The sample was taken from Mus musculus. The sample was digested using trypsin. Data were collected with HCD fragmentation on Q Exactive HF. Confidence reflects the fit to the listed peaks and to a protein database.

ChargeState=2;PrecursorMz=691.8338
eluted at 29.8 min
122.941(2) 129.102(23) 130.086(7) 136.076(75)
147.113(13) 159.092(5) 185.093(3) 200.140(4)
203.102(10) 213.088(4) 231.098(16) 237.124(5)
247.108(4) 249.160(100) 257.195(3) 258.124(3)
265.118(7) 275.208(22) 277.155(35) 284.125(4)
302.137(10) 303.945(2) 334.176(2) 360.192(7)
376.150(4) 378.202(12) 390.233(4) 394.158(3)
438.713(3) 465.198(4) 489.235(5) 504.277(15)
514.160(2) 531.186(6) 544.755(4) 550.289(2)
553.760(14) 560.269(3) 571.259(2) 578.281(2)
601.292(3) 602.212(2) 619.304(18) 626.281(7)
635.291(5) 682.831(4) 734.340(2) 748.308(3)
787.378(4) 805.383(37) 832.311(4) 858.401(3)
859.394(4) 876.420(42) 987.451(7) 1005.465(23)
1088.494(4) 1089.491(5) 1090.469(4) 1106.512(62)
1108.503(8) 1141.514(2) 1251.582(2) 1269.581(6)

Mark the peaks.
129.10 [y1-H2O+] | 130.09 [y1-NH3+] | 136.08 [Imm-Y] | 147.11 [y1+] | 159.09 [Imm-W] | 203.10 [TE-CO internal] | 213.09 [TE-H2O internal] | 231.10 [TE internal] | 237.12 [YT-CO internal] | 247.11 [YT-H2O internal] | 249.16 [a2+] | 257.20 [y2-H2O+] | 258.12 [AW internal] | 265.12 [YT internal] | 275.21 [y2+] | 277.16 [b2+] | 284.13 [TEA-H2O internal] | 302.14 [TEA internal] | 360.19 [b3-H2O+] | 376.15 [YTE-H2O internal] | 378.20 [b3+] | 390.23 [y3+] | 394.16 [YTE internal] | 438.71 [y7++] | 465.20 [YTEA internal] | 489.24 [b4-H2O+] | 504.28 [y4+] | 531.19 [WDND internal] | 544.76 [y9-H2O++] | 550.29 [a5+] | 553.76 [y9++] | 560.27 [b5-H2O+] | 578.28 [b5+] | 601.29 [y5-H2O+] | 619.30 [y5+] | 626.28 [y10-H2O++] | 635.29 [y10++] | 682.83 [prec-H2O++] | 787.38 [y6-H2O+] | 805.38 [y6+] | 859.39 [y7-NH3+] | 876.42 [y7+] | 987.45 [y8-H2O+] | 1005.47 [y8+] | 1088.49 [y9-H2O+] | 1089.49 [y9-NH3+] | 1106.51 [y9+] | 1269.58 [y10+]

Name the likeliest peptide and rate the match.
1. LYTEAWDNDKK | 99%